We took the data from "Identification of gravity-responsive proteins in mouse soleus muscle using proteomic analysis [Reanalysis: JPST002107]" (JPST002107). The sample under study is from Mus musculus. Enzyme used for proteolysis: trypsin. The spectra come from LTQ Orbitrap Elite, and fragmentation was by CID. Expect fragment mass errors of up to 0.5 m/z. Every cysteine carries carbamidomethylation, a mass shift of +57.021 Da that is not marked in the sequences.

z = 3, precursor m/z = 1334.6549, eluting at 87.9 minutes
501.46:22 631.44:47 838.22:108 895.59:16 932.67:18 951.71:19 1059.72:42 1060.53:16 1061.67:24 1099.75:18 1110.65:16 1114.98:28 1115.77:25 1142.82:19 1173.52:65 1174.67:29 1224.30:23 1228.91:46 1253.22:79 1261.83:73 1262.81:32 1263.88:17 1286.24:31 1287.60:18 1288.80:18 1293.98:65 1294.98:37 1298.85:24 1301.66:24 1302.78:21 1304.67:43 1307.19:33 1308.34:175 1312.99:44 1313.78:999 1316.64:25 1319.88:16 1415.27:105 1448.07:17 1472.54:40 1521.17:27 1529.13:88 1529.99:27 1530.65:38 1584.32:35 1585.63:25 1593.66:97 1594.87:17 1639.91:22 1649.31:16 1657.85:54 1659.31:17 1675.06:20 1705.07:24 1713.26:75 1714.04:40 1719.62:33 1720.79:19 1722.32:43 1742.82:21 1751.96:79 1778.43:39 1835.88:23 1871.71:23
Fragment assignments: 501.46 [y4], 932.67 [y7], 1061.67 [y8], 1261.83 [y10], 631.44 [y10(2+)], 1675.06 [y14], 838.22 [y14(2+)], 1472.54 [y25(2+)], 1593.66 [y27(2+)], 1778.43 [y30(2+)], 1059.72 [b9], 1313.78 [b23(2+)], 1228.91 [y21-H2O(2+)], 1639.91 [b14-NH3], 1529.13 [b13 or y26(2+)], 1060.53 [b9 iso1], 1262.81 [y10 iso1]
Potential peptides: {"M[+15.9949]VSLLQEKNDLQLQVQAEQ[+0.9840]DNLADAEERCDQLIK": "30%", "M[+15.9949]VSLLQEKNDLQLQVQ[+0.9840]AEQDNLADAEERCDQLIK": "20%", "M[+15.9949]VSLLQEKNDLQLQVQAEQDN[+0.9840]LADAEERCDQLIK": "15%", "M[+15.9949]VSLLQEKNDLQ[+0.9840]LQVQAEQDNLADAEERCDQLIK": "10%"}